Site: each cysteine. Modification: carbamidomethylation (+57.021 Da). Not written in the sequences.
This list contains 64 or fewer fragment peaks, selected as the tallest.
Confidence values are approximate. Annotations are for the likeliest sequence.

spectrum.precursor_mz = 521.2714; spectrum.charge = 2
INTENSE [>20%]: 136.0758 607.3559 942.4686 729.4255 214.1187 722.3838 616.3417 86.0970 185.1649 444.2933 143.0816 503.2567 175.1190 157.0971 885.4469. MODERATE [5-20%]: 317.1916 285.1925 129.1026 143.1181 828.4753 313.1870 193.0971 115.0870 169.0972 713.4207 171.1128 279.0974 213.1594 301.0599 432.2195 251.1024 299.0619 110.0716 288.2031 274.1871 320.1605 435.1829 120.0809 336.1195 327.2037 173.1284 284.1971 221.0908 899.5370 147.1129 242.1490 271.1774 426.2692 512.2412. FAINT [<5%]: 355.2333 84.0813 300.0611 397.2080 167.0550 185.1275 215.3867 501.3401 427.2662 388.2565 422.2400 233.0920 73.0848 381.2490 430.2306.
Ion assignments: 136.0758: immonium Y, 607.3559: y5, 942.4686: y8, 722.3838: y6, 86.0970: immonium L/I, 185.1649: VI-CO internal, 444.2933: y4, 175.1190: y1, 157.0971: b2, 885.4469: y7, 129.1026: a2, 193.0971: GY-CO internal, 279.0974: YD internal, 213.1594: VI internal, 251.1024: YD-CO internal, 288.2031: y2, 320.1605: b3, 435.1829: b4, 336.1195: GYD internal, 221.0908: GY internal, 271.1774: y2-NH3, 427.2662: y4-NH3
Sequence: VGYDYGVIR, probability 99%
Elemental formula: C48H72N12O14
Explained intensity: 53%
Bond coverage: 7 of 8
Protein: Ribosome hibernation promoting factor (hpf, Q0RR58)
Location: 224-232
Organism: Frankia alni
Measured neutral mass: 1040.528 Da
Order not fixed by the main ion series: G6-V7

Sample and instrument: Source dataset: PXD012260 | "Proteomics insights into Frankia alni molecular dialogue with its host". Sample: Frankia alni ACN14a. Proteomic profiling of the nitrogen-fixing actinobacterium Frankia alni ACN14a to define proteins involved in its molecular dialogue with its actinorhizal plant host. Sample conditions: strain: ACN14a. Proteins were cut into peptides with trypsin. The measurements were made on Q Exactive.